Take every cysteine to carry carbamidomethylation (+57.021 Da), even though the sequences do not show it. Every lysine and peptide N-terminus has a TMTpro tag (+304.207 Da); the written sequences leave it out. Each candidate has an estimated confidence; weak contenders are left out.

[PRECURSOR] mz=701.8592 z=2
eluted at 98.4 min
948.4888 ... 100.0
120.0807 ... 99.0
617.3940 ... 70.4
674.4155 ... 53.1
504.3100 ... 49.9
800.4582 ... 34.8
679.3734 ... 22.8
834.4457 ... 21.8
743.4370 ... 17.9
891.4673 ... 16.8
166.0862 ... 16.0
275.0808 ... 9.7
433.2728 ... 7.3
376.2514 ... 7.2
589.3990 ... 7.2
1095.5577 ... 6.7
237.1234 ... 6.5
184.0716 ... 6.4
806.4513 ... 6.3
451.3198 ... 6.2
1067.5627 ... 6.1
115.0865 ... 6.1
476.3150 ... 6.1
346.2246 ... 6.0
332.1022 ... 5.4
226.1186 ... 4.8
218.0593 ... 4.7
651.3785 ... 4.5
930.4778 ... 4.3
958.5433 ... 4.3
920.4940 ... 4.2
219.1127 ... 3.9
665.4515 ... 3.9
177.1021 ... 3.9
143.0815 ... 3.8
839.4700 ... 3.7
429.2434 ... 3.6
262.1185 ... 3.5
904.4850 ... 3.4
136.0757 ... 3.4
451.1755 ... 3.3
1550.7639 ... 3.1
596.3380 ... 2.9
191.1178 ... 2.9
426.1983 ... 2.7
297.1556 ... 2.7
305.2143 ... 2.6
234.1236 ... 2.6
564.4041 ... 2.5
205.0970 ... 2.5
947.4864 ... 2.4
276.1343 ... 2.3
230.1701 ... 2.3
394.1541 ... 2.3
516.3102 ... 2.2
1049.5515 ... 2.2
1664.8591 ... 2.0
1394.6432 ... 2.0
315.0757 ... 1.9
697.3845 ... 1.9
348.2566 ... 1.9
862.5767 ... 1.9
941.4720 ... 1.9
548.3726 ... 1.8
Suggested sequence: AGAIGCGGFAAF
Reliability: very strong, 99%
Chemical formula: C57[13C]7H96N14[15N]2O17S
Calculated mass: 1401.7036 Da
Error: +0.2 ppm
Explained intensity: 76%
Bonds covered: 11 of 11
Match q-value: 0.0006
From protein: Mitochondrial import inner membrane translocase subunit Tim22 (Timm22, Q9JKW1)
Cleavage: one end was not made by the enzyme
Residues whose order the peaks leave open: none
Marked peaks: 115.0865 = internal AA-CO, 120.0807 = Imm-F, 143.0815 = internal AA, 166.0862 = y1, 177.1021 = internal GF-CO, 205.0970 = internal GF, 218.0593 = internal GC, 219.1127 = y2-H2O, 237.1234 = y2, 262.1185 = internal GGF, 275.0808 = internal GCG, 276.1343 = internal GFA, 305.2143 = tag ion, 332.1022 = internal GCGG, 348.2566 = a1, 376.2514 = b1, 433.2728 = b2, 476.3150 = a3, 504.3100 = b3, 589.3990 = a4, 617.3940 = b4, 674.4155 = b5, 806.4513 = a6, 834.4457 = b6, 891.4673 = b7, 920.4940 = a8, 930.4778 = b8-H2O, 948.4888 = b8, 1067.5627 = a9, 1095.5577 = b9

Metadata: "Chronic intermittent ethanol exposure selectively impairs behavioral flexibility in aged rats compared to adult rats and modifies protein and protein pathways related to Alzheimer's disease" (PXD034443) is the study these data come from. Source organism: Rattus norvegicus. The sample: material: hippocampus; time: young adult (8 weeks old at start); tmt mix: ethanol gavage and water gavage rats; fraction: 6. Digestion of the proteins employed trypsin. Analysis was carried out on Q Exactive HF.